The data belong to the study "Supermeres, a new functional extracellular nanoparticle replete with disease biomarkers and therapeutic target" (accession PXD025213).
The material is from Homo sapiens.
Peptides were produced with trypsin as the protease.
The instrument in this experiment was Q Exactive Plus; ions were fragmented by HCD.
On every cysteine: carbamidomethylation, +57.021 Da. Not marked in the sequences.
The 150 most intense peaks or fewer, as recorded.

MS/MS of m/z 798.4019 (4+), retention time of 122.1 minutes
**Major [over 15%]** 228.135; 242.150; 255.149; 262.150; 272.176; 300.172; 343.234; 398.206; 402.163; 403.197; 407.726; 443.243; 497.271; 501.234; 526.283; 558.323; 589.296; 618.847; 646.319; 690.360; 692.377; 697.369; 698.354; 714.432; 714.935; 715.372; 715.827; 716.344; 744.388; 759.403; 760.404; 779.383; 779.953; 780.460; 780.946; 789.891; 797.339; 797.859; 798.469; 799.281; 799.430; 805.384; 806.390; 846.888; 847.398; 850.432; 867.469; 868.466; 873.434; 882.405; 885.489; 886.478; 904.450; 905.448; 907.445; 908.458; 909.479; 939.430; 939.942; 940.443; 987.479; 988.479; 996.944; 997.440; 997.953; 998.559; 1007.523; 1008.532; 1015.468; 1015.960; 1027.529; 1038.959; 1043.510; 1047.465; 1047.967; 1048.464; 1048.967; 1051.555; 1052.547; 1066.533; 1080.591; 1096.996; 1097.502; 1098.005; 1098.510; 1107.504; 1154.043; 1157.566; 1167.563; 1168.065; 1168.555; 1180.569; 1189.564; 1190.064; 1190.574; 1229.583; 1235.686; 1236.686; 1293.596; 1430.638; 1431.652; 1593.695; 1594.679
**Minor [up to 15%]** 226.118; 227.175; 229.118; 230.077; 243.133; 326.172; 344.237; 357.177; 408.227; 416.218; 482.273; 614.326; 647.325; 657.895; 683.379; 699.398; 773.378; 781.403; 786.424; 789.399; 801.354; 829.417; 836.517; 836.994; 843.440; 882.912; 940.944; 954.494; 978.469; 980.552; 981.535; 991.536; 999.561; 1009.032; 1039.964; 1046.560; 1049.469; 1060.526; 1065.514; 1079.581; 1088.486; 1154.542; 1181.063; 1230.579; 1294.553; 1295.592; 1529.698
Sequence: WISLNTVALVTDNAVYHWSM[Oxidation]EGESQPVK
Conf.: high
Formula: C143H216N36O45S
Calculated mass: 3189.5441 Da
Bond coverage: 18 of 27
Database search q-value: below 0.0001
Source protein: Clathrin heavy chain 1 (CLTC, Q00610)
Location: 113-140
Peak labels: internal-QP at 226.118; internal-LN at 228.135; internal-DN at 230.077; a2 at 272.176; b2 at 300.172; y3 at 343.234; y3 M+1 at 344.237; internal-TDNA at 402.163; internal-SLNT at 416.218; b4-H2O at 482.273; y5 at 558.323; b5 at 614.326; b6-H2O at 697.369; b6-NH3 at 698.354; b6 at 715.372; y12(2+) at 715.827; y7 at 744.388; y14(2+) at 846.888; b8-H2O at 867.469; b8-NH3 at 868.466; y8 at 873.434; y15(2+) at 882.405; y15(2+) M+1 at 882.912; b8 at 885.489; y16(2+) at 939.430; b9-H2O at 980.552; b9-NH3 at 981.535; y17(2+) at 996.944; y17(2+) M+1 at 997.440; b9 at 998.559; b9 M+1 at 999.561; y18-CH4SO(2+) at 1015.468; y18-NH3(2+) at 1038.959; y18(2+) at 1047.465; y18(2+) M+1 at 1047.967; y18(2+) M+2 at 1048.464; y18(2+) M+3 at 1048.967; b10-NH3 at 1080.591; y19-NH3(2+) at 1088.486; y19(2+) at 1096.996; y19(2+) M+1 at 1097.502; y19(2+) M+2 at 1098.005; y19(2+) M+3 at 1098.510; y10 at 1107.504; y21-NH3(2+) at 1180.569; y21-NH3(2+) M+1 at 1181.063; y22-H2O(2+) at 1229.583; y11 at 1293.596; y12 at 1430.638; y12 M+1 at 1431.652; y13-CH4SO at 1529.698; y13 at 1593.695